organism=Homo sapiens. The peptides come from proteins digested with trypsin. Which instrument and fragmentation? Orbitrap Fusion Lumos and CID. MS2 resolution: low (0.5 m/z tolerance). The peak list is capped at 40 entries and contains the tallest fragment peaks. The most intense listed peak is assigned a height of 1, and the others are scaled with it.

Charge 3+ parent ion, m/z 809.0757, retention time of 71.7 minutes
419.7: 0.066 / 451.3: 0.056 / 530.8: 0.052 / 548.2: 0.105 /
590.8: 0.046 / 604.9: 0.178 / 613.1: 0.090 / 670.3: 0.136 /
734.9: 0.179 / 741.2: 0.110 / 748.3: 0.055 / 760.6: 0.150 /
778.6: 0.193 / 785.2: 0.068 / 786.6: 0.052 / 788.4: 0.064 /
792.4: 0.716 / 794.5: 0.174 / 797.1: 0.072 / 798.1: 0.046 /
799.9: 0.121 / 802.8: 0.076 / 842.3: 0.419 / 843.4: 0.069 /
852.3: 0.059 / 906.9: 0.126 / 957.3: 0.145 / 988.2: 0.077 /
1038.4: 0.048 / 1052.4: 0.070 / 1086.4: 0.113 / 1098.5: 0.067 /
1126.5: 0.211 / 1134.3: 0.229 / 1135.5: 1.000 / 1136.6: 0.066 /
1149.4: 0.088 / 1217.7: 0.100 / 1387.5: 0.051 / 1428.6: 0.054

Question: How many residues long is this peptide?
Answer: Peptide length = 17 residues.

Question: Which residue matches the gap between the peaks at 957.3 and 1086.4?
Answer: The step is 129.1; glutamate (E) has residue mass 129.0 and matches it.

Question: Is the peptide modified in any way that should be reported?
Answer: Yes. Modification(s): a TMTpro tag on the N-terminus.

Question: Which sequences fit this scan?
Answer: [+304.2071]-TRFEVTGLMEDTQYQFR
How sure: 99%

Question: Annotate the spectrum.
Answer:
419.7: b4++
548.2: b7++
604.9: b8++
613.1: y4+
670.3: b9++
734.9: b10++
741.2: y5+
792.4: b11++
794.5: y13++
842.3: y6+
843.4: y6+ M+1
906.9: b13++
957.3: y7+
1038.4: b6+
1052.4: b15++
1086.4: y8+
1126.5: b16++
1387.5: y11+

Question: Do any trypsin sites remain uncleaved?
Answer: Yes: after R2 (1 in all).

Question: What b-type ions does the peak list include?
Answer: b4, b6, b7, b8, b9, b10, b11, b13, b15 and b16.